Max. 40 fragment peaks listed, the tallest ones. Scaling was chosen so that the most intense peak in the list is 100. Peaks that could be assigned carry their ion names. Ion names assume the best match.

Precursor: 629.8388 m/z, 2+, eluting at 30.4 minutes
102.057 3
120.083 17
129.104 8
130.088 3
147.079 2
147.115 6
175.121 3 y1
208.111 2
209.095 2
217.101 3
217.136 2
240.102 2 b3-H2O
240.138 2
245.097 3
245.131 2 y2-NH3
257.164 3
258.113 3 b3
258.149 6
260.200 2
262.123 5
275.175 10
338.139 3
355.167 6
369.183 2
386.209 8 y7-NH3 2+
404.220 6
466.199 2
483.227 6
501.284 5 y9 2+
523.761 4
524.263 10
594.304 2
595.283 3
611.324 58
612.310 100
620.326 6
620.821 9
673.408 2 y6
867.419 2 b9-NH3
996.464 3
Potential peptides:
1. AADRGDLNAISR: strong
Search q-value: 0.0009
Source protein: PTS mannose/fructose/sorbose transporter subunit IIC (levF, A0A1D2KXC6)
Location: 127-138
Measured neutral mass: 1257.663 Da
Order not shown by the fragments: A1-D3, R4-D6, L7-S11

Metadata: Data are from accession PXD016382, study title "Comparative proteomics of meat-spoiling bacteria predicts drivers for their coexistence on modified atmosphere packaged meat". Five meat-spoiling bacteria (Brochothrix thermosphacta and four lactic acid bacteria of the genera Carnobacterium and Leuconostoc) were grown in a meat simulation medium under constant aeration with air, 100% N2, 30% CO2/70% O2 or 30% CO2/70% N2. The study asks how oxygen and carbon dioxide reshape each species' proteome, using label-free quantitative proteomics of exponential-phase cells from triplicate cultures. Experimental condition: material: bacterial cells; medium: meat simulation medium; time: exponential growth phase. Peptides were generated by digestion with trypsin. MS/MS on Q Exactive HF-X, fragmentation by HCD.